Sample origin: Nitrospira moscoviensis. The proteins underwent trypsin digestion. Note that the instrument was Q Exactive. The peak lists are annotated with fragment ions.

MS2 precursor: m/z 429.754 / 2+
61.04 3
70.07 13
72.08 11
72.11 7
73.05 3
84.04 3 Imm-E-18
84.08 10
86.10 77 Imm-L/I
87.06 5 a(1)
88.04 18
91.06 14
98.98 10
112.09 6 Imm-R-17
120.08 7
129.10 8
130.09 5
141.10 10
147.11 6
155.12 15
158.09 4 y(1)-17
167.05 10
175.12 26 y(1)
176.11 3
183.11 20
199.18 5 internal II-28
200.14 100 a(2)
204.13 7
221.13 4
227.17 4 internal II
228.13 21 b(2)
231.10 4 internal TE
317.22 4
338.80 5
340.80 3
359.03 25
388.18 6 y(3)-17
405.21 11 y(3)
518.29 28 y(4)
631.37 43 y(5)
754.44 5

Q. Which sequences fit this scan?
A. NIILTER (0.98)

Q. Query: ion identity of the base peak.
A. The peak at m/z 200.14 is a(2): the first 2 residues (NI), charge 1+, minus CO.

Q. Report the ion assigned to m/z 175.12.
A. The peak at m/z 175.12 is y(1): the last residue (R), charge 1+.

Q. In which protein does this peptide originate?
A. 2-dehydro-3-deoxyphosphooctonate aldolase (kdsA, A0A0K2GGE4), residues 161 to 167.